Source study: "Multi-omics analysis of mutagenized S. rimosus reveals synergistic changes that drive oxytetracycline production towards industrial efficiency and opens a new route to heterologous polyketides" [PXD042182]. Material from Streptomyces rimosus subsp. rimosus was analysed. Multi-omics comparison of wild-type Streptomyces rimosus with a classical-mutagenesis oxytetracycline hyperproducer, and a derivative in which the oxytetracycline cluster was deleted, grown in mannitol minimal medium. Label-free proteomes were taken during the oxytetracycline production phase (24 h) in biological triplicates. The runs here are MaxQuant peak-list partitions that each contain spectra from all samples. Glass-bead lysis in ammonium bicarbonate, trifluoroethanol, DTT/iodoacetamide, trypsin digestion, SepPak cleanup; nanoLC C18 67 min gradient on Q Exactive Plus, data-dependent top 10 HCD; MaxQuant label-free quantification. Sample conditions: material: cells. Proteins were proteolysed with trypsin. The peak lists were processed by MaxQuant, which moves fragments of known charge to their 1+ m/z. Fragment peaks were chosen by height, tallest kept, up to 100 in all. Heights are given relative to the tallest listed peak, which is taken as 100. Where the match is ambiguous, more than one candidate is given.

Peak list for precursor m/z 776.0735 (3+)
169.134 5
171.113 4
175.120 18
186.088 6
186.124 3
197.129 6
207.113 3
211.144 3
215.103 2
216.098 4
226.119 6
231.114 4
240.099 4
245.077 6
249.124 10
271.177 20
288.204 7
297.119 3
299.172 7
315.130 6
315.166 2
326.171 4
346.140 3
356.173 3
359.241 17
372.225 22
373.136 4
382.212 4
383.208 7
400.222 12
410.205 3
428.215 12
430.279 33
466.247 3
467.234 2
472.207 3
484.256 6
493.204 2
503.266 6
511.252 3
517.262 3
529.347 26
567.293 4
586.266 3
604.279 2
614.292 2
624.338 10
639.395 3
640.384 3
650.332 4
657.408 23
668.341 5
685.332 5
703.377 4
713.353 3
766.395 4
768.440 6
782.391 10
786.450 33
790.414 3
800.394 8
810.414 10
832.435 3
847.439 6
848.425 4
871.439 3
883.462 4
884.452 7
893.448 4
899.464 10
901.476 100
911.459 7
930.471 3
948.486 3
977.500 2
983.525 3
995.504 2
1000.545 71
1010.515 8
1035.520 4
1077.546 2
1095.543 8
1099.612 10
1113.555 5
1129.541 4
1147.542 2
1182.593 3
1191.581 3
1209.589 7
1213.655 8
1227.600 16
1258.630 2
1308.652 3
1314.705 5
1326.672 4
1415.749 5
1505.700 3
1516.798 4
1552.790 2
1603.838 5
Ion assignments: 175.120 y1 +R, 288.204 y2 +I, 359.241 y3 +A, 430.279 y4 +A, 529.347 y5 +V, 657.408 y6 +Q, 786.450 y7 +E, 901.476 y8 +D, 1000.545 y9 +V, 1099.612 y10 +V, 1213.655 y11 +N, 1314.705 y12 +T, 1415.749 y13 +T, 1516.798 y14 +T, 186.088 b3 +GAG, 299.172 b4 +I, 428.215 b5 +E, 624.338 b7 +PV, 810.414 b8 +W, 911.459 b9 +T, 1113.555 b11 +TT, 1227.600 b12 +N, 1326.672 b13 +V, 271.177 y2-NH3, 640.384 y6-NH3, 768.440 y7-H2O, 883.462 y8-H2O, 884.452 y8-NH3, 983.525 y9-NH3, 410.205 b5-H2O, 893.448 b9-H2O, 1095.543 b11-H2O, 1209.589 b12-H2O, 1308.652 b13-H2O, 400.222 a5, 169.134 int PV-CO, 171.113 int GI, 197.129 int PV, 215.103 int VD, 216.098 int TN, 245.077 int DE, 315.166 int TNV, 326.171 int EPV, 373.136 int DEQ, 383.208 int PVW, 472.207 int VDEQ, 484.256 int PVWT
ID: GAGIEPVWTTTNVVDEQVAAIR
Reliability: 99%
Chemical formula: C102H164N28O34 | Calculated monoisotopic mass: 2325.1965 Da | Error: +0.9 ppm | Intensity explained: 71% | Backbone bonds with an ion: 18 of 21 | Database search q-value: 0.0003 | Organism: Streptomyces rimosus | Measured neutral mass: 2325.199 Da | Order not shown by the fragments: G1-G3, P6-V7